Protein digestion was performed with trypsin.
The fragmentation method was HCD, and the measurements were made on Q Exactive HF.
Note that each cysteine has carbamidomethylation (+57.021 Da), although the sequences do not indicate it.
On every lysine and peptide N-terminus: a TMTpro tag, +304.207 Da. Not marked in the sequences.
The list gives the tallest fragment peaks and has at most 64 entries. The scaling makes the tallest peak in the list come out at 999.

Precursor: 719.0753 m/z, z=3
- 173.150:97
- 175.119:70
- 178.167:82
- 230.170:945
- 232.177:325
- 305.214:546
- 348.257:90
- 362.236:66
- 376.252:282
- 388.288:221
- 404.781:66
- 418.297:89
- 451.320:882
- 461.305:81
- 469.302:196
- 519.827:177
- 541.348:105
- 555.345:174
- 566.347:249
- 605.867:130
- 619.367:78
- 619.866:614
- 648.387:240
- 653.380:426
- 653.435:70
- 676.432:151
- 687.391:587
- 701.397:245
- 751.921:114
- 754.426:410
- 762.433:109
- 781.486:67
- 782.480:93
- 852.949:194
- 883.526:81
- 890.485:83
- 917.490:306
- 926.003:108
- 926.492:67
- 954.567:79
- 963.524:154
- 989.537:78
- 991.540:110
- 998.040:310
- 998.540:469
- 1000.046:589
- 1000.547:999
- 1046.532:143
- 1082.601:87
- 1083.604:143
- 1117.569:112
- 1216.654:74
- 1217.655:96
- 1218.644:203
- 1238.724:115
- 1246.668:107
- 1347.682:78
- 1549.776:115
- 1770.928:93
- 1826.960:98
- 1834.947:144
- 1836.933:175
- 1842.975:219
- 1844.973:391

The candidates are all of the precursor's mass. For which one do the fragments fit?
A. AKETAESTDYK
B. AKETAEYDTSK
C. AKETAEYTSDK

C, which is AKETAEYTSDK. Tally of matched b and y ions: 14 for A, 16 for B and 18 for C.

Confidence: secure, 99%
Ions assigned:
| m/z | ion |
|---|---|
| 451.320 | y1 |
| 566.347 | y2 |
| 653.380 | y3 |
| 754.426 | y4 |
| 917.490 | y5 |
| 1046.532 | y6 |
| 1117.569 | y7 |
| 890.485 | y10++ |
| 376.252 | b1 |
| 404.781 | b2++ |
| 469.302 | b3++ |
| 519.827 | b4++ |
| 555.345 | b5++ |
| 1238.724 | b6 |
| 619.866 | b6++ |
| 701.397 | b7++ |
| 751.921 | b8++ |
| 852.949 | b10++ |
| 348.257 | a1 |
| 305.214 | tag ion |